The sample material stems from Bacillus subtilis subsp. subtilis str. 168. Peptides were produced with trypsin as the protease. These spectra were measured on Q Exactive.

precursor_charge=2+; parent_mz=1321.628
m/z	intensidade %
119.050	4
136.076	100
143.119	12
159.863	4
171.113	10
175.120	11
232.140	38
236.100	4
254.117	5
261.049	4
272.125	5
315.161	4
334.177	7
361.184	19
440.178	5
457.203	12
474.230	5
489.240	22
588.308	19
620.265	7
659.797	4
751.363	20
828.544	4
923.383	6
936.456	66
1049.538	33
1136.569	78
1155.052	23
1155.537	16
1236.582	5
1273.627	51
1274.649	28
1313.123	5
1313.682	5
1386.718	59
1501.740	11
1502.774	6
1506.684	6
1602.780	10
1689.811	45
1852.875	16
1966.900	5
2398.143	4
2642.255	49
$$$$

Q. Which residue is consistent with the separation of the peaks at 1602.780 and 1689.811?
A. With a residue mass of 87.032, serine (S) matches the gap of 87.031.

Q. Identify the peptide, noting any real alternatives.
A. GIYPSSANYSTDLHSLGQYVQEGR - secure, 99%

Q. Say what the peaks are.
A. 136.076: immonium Y | 1136.569: y10 | 936.456: y8 | 1386.718: y12 | 1273.627: y11 | 2642.255: precursor | 1689.811: y15 | 232.140: y2 | 1049.538: y9 | 1155.052: y21^2 | 489.240: y4 | 751.363: y6 | 361.184: y3 | 588.308: y5 | 1852.875: y16 | 143.119: a2 | 457.203: int. PSSAN | 175.120: y1 | 1501.740: y13 | 171.113: b2 | 1602.780: y14 | 620.265: int. PSSANY | 334.177: b3 | 1506.684: b14 | 1236.582: y22^2 | 272.125: int. PSS | 1313.123: precursor-NH3^2 | 1966.900: y17